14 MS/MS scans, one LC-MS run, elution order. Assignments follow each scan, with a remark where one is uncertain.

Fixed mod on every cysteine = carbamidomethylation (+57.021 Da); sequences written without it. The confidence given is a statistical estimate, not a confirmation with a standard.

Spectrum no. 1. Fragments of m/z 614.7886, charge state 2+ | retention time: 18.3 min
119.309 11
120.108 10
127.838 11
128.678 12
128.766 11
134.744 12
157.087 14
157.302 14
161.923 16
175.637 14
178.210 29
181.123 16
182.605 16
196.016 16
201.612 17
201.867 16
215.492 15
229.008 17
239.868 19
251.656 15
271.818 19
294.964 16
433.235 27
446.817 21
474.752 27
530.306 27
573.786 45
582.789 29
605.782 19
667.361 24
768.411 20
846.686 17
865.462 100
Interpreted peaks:
- y5, 530.306
- y6, 667.361
- y7, 768.411
- y8, 865.462
- y8^2+, 433.235
- prec-CH4SO^2+, 582.789
- prec-H2O^2+, 605.782
Matches:
  ESM(+15.99)PTHVNAAR	90%

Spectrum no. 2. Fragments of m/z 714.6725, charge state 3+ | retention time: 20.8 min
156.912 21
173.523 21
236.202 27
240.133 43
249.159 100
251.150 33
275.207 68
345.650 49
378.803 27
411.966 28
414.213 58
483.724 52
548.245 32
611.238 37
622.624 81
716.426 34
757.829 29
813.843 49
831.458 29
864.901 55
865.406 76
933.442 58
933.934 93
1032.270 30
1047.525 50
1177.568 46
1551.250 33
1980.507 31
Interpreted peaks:
- y2, 275.207
- y6, 716.426
- y7, 831.458
- y9, 1047.525
- y15^2+, 864.901
- y16^2+, 933.442
- y16^3+, 622.624
- b3, 414.213
- b8^2+, 483.724
- b9^2+, 548.245
- a2, 249.159
- internal-LH, 251.150
- y15^2+ 13C, 865.406
Matches:
  YLHSQAHEETDDAQIEKK	90%

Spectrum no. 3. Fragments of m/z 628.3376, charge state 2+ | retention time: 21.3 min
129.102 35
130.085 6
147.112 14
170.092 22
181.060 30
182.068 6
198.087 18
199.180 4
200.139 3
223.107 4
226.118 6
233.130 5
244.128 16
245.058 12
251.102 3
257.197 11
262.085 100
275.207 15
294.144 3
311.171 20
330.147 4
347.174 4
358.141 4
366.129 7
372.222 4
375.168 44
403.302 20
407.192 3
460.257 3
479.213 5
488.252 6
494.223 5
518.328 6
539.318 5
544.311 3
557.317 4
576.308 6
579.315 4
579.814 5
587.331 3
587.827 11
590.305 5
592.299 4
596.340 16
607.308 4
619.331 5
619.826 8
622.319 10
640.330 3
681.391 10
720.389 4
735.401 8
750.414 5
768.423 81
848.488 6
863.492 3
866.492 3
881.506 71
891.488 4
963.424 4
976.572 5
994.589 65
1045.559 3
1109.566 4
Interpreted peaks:
- y1, 147.112
- y2, 275.207
- y3, 403.302
- y4, 518.328
- y5, 681.391
- y6, 768.423
- y7, 881.506
- y8, 994.589
- b2, 262.085
- b3, 375.168
- b4, 488.252
- b9, 1109.566
- y1-H2O, 129.102
- y1-NH3, 130.085
- y2-H2O, 257.197
- y6-H2O, 750.414
- y7-H2O, 863.492
- y8-H2O, 976.572
- b2-CH4SO, 198.087
- b2-NH3, 245.058
- b3-CH4SO, 311.171
- b3-NH3, 358.141
- b9-CH4SO, 1045.559
- a3, 347.174
- a4, 460.257
- prec-CH4SO^2+, 596.340
- prec-H2O^2+, 619.331
- prec-NH3^2+, 619.826
- internal-SY-CO, 223.107
- internal-DK, 244.128
- internal-SY, 251.102
- internal-SYD, 366.129
- internal-DKK, 372.222
- internal-YDK, 407.192
- internal-ISYD, 479.213
- internal-SYDK, 494.223
Matches:
  NM(+15.99)LISYDKKK	99%

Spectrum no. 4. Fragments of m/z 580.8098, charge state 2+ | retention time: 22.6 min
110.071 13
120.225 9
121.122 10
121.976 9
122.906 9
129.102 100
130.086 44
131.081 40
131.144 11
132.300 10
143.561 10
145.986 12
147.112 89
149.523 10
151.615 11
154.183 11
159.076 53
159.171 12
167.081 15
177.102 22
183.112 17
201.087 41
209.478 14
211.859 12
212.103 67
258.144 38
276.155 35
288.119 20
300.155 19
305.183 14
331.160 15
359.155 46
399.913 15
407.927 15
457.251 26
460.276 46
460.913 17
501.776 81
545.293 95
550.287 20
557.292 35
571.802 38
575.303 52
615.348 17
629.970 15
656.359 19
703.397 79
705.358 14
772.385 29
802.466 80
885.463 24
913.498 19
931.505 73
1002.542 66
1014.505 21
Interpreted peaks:
- y1, 147.112
- y2, 276.155
- y4, 460.276
- y5, 575.303
- y6, 703.397
- y7, 802.466
- y8, 931.505
- y9, 1002.542
- y9^2+, 501.776
- y10^2+, 545.293
- b2, 159.076
- b4, 359.155
- b8, 772.385
- b9, 885.463
- b10, 1014.505
- y1-H2O, 129.102
- y1-NH3, 130.086
- y2-H2O, 258.144
- y5-H2O, 557.292
- y8-H2O, 913.498
- y8-H2O^2+, 457.251
- b3-H2O, 212.103
- a2, 131.081
- a4, 331.160
- prec-H2O^2+, 571.802
- internal-AE, 201.087
- internal-SAE, 288.119
- internal-AEV, 300.155
Matches:
  ASAEVKDALEK	99%

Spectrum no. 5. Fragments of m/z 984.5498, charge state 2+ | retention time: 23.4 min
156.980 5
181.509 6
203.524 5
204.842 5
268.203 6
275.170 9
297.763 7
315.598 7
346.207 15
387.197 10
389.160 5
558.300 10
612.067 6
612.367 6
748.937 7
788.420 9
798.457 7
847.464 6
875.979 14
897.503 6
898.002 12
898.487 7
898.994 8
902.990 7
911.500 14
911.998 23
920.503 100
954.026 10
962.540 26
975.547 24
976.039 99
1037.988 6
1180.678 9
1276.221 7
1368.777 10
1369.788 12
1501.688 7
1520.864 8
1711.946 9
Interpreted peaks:
- y3, 275.170
- y4, 346.207
- y8, 788.420
- y13, 1368.777
- b3, 387.197
- b10, 1180.678
- b15^2+, 847.464
- b16^2+, 875.979
- b17^2+, 911.500
- b17-NH3^2+, 902.990
- prec-H2O^2+, 975.547
- prec-NH3^2+, 976.039
- b17^2+ 13C, 911.998
- y13 13C, 1369.788
Matches:
  TREGRPIKIENNTIAGAK	90%

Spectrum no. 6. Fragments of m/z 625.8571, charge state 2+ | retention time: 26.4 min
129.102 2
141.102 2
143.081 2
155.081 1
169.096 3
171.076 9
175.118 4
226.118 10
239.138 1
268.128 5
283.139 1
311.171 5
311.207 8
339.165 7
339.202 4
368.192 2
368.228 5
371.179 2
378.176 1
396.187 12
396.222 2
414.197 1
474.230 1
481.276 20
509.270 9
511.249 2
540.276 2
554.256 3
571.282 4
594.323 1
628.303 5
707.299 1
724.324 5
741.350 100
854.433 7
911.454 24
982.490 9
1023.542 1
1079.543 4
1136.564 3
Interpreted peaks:
- y9, 1023.542
- y1-H2O, 129.102
- b3-NH3, 339.202
Matches:
  KVQFTSSNIVK	60%

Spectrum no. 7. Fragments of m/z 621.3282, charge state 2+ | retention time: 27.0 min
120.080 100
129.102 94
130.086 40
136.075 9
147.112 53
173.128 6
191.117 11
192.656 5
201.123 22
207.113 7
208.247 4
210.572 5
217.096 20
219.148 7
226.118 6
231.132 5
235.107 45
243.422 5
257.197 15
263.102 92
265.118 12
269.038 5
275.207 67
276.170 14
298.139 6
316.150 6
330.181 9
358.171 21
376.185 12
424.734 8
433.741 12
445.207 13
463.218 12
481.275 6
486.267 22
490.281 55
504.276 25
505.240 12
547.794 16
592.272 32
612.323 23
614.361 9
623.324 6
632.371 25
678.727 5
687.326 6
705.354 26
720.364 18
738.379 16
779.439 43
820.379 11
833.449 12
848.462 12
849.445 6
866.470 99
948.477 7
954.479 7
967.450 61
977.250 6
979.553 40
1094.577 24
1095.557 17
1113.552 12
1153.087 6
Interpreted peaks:
- y1, 147.112
- y2, 275.207
- y4, 504.276
- y5, 632.371
- y6, 779.439
- y7, 866.470
- y7^2+, 433.741
- y8, 979.553
- y8^2+, 490.281
- y9, 1094.577
- y9^2+, 547.794
- b2, 263.102
- b3, 376.185
- b4, 463.218
- b6, 738.379
- b8, 967.450
- y1-H2O, 129.102
- y1-NH3, 130.086
- y2-H2O, 257.197
- y4-H2O, 486.267
- y5-H2O, 614.361
- y7-H2O, 848.462
- y7-NH3, 849.445
- y7-H2O^2+, 424.734
- y8-H2O^2+, 481.275
- b3-H2O, 358.171
- b4-H2O, 445.207
- b5-H2O, 592.272
- b6-H2O, 720.364
- a2, 235.107
- prec-H2O^2+, 612.323
- internal-LS-CO, 173.128
- internal-LS, 201.123
- internal-FK, 276.170
- internal-DLS-H2O, 298.139
- internal-DLS, 316.150
- internal-FKND, 505.240
- imm F, 120.080
Matches:
  FDLSFKNDKK	99%

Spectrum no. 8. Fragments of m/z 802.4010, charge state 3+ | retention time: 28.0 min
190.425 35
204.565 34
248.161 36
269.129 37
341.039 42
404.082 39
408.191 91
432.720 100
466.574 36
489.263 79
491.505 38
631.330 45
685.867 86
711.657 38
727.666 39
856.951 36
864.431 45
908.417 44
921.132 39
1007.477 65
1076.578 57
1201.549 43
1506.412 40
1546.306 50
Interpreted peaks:
- y2, 248.161
- y3, 408.191
- y8, 908.417
- y9, 1007.477
- y11, 1201.549
- b8, 864.431
- b8^2+, 432.720
- b9^2+, 489.263
- b10, 1076.578
- b12^2+, 631.330
Matches:
  LGDRLDGHIVQGHVDQTGVCTK	90%

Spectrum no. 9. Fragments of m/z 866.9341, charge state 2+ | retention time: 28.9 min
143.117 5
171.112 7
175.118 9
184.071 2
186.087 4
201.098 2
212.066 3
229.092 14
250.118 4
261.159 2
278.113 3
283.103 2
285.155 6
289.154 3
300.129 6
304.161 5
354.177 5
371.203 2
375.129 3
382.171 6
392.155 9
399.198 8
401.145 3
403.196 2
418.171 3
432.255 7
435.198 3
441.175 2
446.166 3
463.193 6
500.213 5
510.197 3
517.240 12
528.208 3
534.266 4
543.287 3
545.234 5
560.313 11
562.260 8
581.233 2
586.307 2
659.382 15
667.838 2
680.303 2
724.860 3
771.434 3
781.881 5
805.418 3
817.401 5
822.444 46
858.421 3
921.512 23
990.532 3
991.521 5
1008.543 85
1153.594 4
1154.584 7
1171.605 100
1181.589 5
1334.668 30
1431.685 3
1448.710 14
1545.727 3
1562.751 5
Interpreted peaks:
- y1, 175.118
- y2, 304.161
- y3, 432.255
- y4, 560.313
- y5, 659.382
- y6, 822.444
- y7, 921.512
- y8, 1008.543
- y9, 1171.605
- y9^2+, 586.307
- y10, 1334.668
- y10^2+, 667.838
- y11, 1448.710
- y11^2+, 724.860
- y12, 1562.751
- y12^2+, 781.881
- y13^2+, 817.401
- b2, 171.112
- b3, 285.155
- b4, 399.198
- b5, 562.260
- y4-NH3, 543.287
- y6-NH3, 805.418
- y8-H2O, 990.532
- y8-NH3, 991.521
- y9-H2O, 1153.594
- y9-NH3, 1154.584
- y11-NH3, 1431.685
- y12-NH3, 1545.727
- b4-NH3, 382.171
- b5-NH3, 545.234
- a2, 143.117
- a4, 371.203
- a5, 534.266
- prec-NH3^2+, 858.421
- internal-AN, 186.087
- internal-NN-CO, 201.098
- internal-NN, 229.092
- internal-NY-CO, 250.118
- internal-NY, 278.113
- internal-ANN, 300.129
- internal-NNY, 392.155
- internal-NYY, 441.175
- internal-ANNY, 463.193
- internal-NYYS, 528.208
Matches:
  VANNYYSVYVQKER	99%

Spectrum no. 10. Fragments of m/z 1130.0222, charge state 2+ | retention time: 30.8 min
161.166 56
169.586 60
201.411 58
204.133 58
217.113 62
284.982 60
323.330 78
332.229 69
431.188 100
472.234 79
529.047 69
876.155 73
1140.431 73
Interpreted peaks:
- y2, 204.133
- y3, 332.229
- b4, 431.188
Matches:
  SNQTVSLIM(+15.99)ADDSEYEQKGK	60%

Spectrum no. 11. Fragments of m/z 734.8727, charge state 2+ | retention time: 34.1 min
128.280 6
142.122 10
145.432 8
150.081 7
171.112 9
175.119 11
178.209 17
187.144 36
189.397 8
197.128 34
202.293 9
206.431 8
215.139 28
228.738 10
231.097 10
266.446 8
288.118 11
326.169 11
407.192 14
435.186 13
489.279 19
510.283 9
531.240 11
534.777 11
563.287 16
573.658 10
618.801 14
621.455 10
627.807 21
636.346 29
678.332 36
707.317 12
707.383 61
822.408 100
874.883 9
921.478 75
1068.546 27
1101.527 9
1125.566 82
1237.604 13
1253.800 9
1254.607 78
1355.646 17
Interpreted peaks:
- y1, 175.119
- y4, 489.279
- y5, 636.346
- y6, 707.383
- y7, 822.408
- y8, 921.478
- y9, 1068.546
- y9^2+, 534.777
- y10, 1125.566
- y10^2+, 563.287
- y11, 1254.607
- y11^2+, 627.807
- y12, 1355.646
- y12^2+, 678.332
- b2, 215.139
- y11-H2O^2+, 618.801
- b2-H2O, 197.128
- b3-H2O, 326.169
- a2, 187.144
- internal-TE, 231.097
- internal-TEG, 288.118
- internal-TEGF, 435.186
Matches:
  ITEGFVDAFGKER	99%

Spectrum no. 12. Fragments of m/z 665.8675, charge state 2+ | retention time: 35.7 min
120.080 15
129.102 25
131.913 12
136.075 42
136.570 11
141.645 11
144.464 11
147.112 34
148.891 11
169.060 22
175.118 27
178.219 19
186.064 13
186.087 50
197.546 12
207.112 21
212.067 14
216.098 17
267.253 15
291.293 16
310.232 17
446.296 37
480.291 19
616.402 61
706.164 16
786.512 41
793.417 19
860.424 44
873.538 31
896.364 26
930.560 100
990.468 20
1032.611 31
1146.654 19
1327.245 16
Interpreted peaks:
- y1, 147.112
- y4, 446.296
- y6, 616.402
- y8, 786.512
- y9, 873.538
- y10, 930.560
- b2, 186.087
- y1-H2O, 129.102
- b2-NH3, 169.060
- internal-NT, 216.098
Matches:
  ANNTGSGIGLSLVK	99%

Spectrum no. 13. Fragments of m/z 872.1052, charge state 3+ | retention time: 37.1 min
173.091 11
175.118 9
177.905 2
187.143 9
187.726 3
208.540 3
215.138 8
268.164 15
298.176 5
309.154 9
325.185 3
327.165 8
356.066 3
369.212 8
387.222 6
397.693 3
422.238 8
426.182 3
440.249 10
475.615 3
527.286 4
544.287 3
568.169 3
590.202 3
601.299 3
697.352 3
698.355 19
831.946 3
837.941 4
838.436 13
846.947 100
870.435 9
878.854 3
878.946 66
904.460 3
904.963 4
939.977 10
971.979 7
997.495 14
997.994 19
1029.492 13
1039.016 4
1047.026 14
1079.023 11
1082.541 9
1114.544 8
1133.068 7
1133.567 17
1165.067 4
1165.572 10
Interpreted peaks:
- y1, 175.118
- y15^2+, 878.946
- y17^2+, 971.979
- y18^2+, 1029.492
- y19^2+, 1079.023
- y20^2+, 1114.544
- y21^2+, 1165.067
- b2, 173.091
- b4, 387.222
- y15-CH4SO^2+, 846.947
- y15-NH3^2+, 870.435
- y17-CH4SO^2+, 939.977
- y18-CH4SO^2+, 997.495
- y19-CH4SO^2+, 1047.026
- y20-CH4SO^2+, 1082.541
- y21-CH4SO^2+, 1133.068
- b3-H2O, 268.164
- b4-H2O, 369.212
- b5-H2O, 440.249
- y18-CH4SO^2+ 13C, 997.994
- y21-CH4SO^2+ 13C, 1133.567
- y21^2+ 13C, 1165.572
Matches:
  ATITAVDADPSVLNEM(+15.99)VQAFHGRR	90%

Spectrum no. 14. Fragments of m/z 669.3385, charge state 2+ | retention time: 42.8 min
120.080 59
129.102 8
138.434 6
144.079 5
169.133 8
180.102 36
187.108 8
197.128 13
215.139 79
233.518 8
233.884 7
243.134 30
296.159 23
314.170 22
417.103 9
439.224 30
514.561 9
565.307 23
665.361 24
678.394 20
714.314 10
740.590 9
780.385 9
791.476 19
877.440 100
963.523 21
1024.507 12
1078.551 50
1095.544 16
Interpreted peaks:
- y6, 665.361
- y7, 780.385
- y8, 877.440
- y8^2+, 439.224
- y9, 1024.507
- y10, 1095.544
- b2, 243.134
- b3, 314.170
- y1-H2O, 129.102
- b3-H2O, 296.159
- a2, 215.139
- imm F, 120.080
Matches:
  EIAFPDFNGTVK	90%
Probably co-isolated: LM(+15.99)DGDLIYNLR/2 at m/z 669.84, with y4 565.307, y5 678.394, y6 791.476, y8 963.523, y9 1078.551

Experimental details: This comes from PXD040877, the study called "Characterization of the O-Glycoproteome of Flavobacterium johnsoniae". The sample was taken from Flavobacterium johnsoniae UW101. The sample: strain: UW101; extract: SDS-PAGE gel bands, trypsin digest. The proteins underwent trypsin digestion. Instrument: Orbitrap Fusion Lumos.